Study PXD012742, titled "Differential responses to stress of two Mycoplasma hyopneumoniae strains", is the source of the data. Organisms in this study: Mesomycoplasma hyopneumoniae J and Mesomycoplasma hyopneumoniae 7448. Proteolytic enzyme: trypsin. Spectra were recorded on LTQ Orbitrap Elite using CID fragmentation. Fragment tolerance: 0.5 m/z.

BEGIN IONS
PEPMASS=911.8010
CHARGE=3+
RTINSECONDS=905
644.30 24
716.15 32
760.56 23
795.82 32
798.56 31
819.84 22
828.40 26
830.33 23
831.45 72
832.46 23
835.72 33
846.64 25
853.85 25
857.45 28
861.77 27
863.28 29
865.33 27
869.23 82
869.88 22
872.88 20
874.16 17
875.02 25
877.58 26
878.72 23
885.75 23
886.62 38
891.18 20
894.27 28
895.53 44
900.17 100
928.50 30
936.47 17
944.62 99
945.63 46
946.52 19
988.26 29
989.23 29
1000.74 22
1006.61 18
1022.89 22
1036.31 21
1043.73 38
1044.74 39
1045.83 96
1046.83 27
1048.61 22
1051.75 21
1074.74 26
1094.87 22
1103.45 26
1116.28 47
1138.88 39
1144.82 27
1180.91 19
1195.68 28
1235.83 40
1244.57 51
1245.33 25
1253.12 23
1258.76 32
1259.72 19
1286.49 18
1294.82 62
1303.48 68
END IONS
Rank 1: KTDLADNSTKNDATNTVLAQEKEVK
Match confidence: secure, 99%
Calculated monoisotopic mass: 2732.3828 Da
Share of listed intensity explained: 50%
Source protein: Large ribosomal subunit protein uL22 (rplV, Q4A8H6)
Location: 179-203
Species: Mesomycoplasma hyopneumoniae
Neutral mass: 2732.381 Da
Fragment annotation: y6 (760.56), y7 +A (831.45), y8 +L (944.62), y9 +V (1043.73), y10 +T (1144.82), y11 +N (1258.76), y13^2 +AT (716.15), y19^2 (1045.83), y20^2 +D (1103.45), y21^2 +A (1138.88), y23^3 +DL (835.72), y24^2 +T (1303.48), y24^3 (869.23), b6 (644.30), b10 (1074.74), b15^2 (795.82), b17^2 +TV (895.53), b20^2 +LAQ (1051.75), b21^2 +E (1116.28), b23^2 +KE (1244.57), b8-NH3 (828.40), b9-H2O (928.50), y15^2 or b23^3 (830.33), y7+i (832.46), y8+i (945.63), y11+i (1259.72)